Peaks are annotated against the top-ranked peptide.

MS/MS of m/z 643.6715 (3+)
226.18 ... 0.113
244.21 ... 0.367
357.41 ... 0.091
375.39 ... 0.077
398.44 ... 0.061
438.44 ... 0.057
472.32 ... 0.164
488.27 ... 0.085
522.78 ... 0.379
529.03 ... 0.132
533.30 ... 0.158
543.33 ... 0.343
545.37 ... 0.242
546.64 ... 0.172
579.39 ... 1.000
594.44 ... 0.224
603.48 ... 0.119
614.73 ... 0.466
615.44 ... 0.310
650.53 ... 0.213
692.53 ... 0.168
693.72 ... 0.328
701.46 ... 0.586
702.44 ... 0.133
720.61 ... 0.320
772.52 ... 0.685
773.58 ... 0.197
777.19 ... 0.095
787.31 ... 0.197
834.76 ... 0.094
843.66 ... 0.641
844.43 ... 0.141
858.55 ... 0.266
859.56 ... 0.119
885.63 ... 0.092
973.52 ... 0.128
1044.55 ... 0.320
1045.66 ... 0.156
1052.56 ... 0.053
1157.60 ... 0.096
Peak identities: 579.39: b10^2; 772.52: y8; 843.66: b16^2; 701.46: y7; 614.73: b11^2; 522.78: b9^2; 244.21: y2; 543.33: y5; 693.72: b13^2; 720.61: b14-H2O^2; 1044.55: b9; 858.55: b7; 650.53: b12^2; 787.31: b15^2; 773.58: y8 isotope; 472.32: y4; 1045.66: b9 isotope; 702.44: y7 isotope; 973.52: b8; 859.56: b7 isotope; 226.18: y2-H2O; 1157.60: b10; 885.63: y9; 357.41: y3
Shortlist:
* [Acetyl]-MNKSELIDAIAASADIPK [0.99]
Modified residues: acetylation on the N-terminus
Calculated mass: 1927.9925 Da
Precursor mass error: +0.1 ppm
Precursor neutral mass: 1927.993 Da

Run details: The protease used was trypsin. Mass spectrometer used: LTQ Orbitrap Velos. Fragment masses are of low resolution, good to about 0.5 m/z.